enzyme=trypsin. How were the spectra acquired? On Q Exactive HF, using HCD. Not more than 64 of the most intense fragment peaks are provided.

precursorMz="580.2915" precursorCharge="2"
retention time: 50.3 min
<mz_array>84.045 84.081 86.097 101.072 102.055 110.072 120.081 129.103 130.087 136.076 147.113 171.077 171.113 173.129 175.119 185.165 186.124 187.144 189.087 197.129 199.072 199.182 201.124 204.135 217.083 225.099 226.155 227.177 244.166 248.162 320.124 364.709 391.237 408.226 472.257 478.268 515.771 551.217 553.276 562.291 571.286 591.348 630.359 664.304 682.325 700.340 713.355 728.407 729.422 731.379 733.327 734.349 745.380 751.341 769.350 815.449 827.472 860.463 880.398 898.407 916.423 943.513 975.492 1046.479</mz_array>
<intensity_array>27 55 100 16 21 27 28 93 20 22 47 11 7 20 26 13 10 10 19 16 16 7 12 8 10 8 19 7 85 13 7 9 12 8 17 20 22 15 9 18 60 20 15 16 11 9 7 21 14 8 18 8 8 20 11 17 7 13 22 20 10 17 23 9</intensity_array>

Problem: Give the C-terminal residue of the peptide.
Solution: Lysine, i.e. K.

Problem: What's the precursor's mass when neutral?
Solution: By the relation M = (m/z − 1.00728) × 2, M is 1158.568 Da.

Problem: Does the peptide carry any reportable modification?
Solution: No, none to report.

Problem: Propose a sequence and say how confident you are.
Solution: ESGASHLSFPK (near certain)

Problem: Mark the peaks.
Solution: y1 (147.113); y2 (244.166); y3 (391.237); y4 (478.268); y5 (591.348); y6 (728.407); y6(2+) (364.709); y7 (815.449); y7(2+) (408.226); y9 (943.513); y9(2+) (472.257); y10(2+) (515.771); b2 (217.083); b7 (682.325); b8 (769.350); b9 (916.423); y1-18 (129.103); y1-17 (130.087); y2-18 (226.155); b2-18 (199.072); b6-18 (551.217); b7-18 (664.304); b8-18 (751.341); b9-18 (898.407); a1 (102.055); a2 (189.087); precursor-18(2+) (571.286); int(LS-28) (173.129); int(LS) (201.124); int(SH) (225.099); immonium E-18 (84.045); immonium K-17 (84.081); immonium L/I (86.097); immonium H (110.072); immonium F (120.081)

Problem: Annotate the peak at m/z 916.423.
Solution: The ion observed at m/z 916.423 is b9. It represents the first 9 residues (ESGASHLSF), charge 1+.